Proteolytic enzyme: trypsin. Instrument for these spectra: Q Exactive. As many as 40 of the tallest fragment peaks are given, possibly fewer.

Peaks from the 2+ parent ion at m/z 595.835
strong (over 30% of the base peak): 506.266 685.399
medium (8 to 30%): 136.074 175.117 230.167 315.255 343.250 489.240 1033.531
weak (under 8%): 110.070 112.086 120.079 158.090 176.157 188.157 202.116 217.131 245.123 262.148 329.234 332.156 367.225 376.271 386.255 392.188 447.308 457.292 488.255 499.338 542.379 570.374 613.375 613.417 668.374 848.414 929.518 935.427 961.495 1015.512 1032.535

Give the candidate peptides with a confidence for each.
[+229.1629]-INLDPFSR [very high, 99%]

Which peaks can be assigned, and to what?
  112.09 imm(R-NH3)
  120.08 imm(F)
  158.09 y1-NH3
  175.12 y1
  230.17 intact tag
  245.12 y2-NH3
  262.15 y2
  315.26 a1
  332.16 internal PFS
  343.25 b1
  392.19 y3-NH3
  457.29 b2
  488.26 y4-H2O
  489.24 y4-NH3
  506.27 y4
  542.38 a3
  570.37 b3
  668.37 b4-NH3
  685.40 b4
  848.41 y7
  929.52 b6